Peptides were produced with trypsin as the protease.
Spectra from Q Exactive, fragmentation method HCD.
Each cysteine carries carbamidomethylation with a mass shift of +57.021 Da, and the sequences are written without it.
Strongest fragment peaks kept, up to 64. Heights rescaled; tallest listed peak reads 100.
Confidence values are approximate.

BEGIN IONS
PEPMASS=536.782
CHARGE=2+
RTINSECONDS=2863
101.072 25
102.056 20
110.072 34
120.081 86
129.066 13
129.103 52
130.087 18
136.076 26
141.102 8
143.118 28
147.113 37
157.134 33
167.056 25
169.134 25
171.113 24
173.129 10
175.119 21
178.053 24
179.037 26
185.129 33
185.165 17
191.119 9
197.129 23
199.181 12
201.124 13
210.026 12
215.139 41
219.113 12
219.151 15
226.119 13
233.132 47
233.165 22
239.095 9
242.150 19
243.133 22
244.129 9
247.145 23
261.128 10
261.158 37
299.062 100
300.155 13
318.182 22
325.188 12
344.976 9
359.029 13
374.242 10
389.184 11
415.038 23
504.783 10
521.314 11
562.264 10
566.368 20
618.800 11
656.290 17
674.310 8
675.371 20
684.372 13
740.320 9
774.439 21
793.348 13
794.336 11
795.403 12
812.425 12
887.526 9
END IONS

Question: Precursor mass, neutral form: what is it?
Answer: 1071.549 Da, which is the difference m/z − 1.00728 multiplied by 2.

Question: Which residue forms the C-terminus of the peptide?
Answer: Lysine (K)

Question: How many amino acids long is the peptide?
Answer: Peptide length = 8 residues.

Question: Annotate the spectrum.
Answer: 147.113 = y1, 261.158 = y2, 374.242 = y3, 521.314 = y4, 684.372 = y5, 812.425 = y6, 261.128 = b2, 389.184 = b3, 129.103 = y1-H2O, 130.087 = y1-NH3, 244.129 = y2-NH3, 795.403 = y6-NH3, 197.129 = b2-CH4SO, 325.188 = b3-CH4SO, 233.132 = a2, 504.783 = prec-CH4SO^2+, 101.072 = immonium Q, 120.081 = immonium F, 136.076 = immonium Y

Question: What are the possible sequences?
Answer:
- M(ox)LQYFINK [99%]

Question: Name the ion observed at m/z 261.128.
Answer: The ion at m/z 261.128 is b2, corresponding to the first 2 residues (ML), charge 1+.